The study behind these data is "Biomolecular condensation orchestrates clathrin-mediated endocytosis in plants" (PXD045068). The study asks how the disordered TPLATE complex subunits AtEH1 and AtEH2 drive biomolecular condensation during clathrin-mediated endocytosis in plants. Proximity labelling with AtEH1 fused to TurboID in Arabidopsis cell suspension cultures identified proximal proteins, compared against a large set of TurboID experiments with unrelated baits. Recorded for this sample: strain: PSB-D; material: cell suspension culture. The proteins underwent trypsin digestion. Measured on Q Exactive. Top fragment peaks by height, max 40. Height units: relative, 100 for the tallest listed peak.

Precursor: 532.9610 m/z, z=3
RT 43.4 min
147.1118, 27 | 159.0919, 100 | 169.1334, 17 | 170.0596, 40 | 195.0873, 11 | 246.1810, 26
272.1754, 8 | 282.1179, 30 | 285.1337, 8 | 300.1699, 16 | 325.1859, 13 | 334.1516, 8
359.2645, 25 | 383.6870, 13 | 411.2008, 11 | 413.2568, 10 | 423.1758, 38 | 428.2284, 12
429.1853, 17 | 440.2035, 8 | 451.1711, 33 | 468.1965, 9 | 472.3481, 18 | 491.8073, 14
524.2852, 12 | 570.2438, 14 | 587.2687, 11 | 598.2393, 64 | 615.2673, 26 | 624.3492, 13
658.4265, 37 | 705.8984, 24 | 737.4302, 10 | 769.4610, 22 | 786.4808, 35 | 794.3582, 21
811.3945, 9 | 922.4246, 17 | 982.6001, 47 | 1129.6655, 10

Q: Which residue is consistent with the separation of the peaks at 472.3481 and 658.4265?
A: With a residue mass of 186.0793, tryptophan (W) matches the gap of 186.0784.

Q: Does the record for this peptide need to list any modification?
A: Modifications to report: none.

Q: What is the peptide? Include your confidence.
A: WSGHFPVQWLIVK 99%

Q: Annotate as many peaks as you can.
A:
mz,ion
147.1118,y1+
246.1810,y2+
359.2645,y3+
472.3481,y4+
658.4265,y5+
786.4808,y6+
982.6001,y8+
491.8073,y8++
1129.6655,y9+
705.8984,y12++
468.1965,b4+
615.2673,b5+
811.3945,b7+
769.4610,y6-NH3+
922.4246,b8-NH3+
440.2035,a4+
587.2687,a5+
195.0873,int(GH)
272.1754,int(WL-CO)
282.1179,int(SGH)
285.1337,int(HF)
300.1699,int(WL)
325.1859,int(PVQ)
413.2568,int(WLI)
428.2284,int(QWL)
429.1853,int(SGHF)
624.3492,int(PVQWL)
737.4302,int(PVQWLI)
159.0919,W immonium

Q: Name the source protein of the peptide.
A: YTH domain-containing family protein (C24_LOCUS2759, A0A5S9W7C2), residues 419 to 431 (shared; other genes: 4).

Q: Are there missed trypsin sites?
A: No missed sites.

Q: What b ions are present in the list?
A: b4, b5 and b7.

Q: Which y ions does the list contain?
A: y1, y2, y3, y4, y5, y6, y8, y9 and y12.